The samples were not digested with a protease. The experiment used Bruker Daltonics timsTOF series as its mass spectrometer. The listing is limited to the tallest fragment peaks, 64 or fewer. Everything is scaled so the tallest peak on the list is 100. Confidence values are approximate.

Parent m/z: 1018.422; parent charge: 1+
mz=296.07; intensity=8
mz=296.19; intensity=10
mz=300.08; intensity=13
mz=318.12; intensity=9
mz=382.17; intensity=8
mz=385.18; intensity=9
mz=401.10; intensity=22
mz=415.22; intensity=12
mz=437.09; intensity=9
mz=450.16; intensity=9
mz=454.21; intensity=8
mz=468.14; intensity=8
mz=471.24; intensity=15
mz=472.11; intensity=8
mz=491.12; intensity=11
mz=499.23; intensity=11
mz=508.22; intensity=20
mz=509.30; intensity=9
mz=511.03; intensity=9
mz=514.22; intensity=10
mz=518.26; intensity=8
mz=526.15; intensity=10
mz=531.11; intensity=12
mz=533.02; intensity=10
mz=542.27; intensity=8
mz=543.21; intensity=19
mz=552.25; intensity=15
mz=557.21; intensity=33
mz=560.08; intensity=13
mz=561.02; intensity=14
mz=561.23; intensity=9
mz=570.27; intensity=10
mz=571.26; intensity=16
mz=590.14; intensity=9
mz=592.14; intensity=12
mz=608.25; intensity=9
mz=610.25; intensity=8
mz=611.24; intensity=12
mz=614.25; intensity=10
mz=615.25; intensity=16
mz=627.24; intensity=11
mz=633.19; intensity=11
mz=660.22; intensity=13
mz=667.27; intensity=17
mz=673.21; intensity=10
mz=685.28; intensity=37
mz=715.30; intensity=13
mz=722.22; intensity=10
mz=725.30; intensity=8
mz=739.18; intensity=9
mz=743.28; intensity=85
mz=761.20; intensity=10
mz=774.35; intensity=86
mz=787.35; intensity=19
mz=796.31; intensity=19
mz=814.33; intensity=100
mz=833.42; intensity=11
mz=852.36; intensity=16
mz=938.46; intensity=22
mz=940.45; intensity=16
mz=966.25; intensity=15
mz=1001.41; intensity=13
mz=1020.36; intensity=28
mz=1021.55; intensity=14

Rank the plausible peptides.
DEPGSAWAW
ID confidence: high
Runners-up: none found

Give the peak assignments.
774.35 (y(7)+); 557.21 (b(6)+); 743.28 (b(7)+); 814.33 (b(8)+); 725.30 (b(7)-H2O+); 796.31 (b(8)-H2O+); 715.30 (a(7)+); 1001.41 (precursor-NH3+); 499.23 (int(PGSAW)); 570.27 (int(PGSAWA))

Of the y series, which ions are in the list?
y7.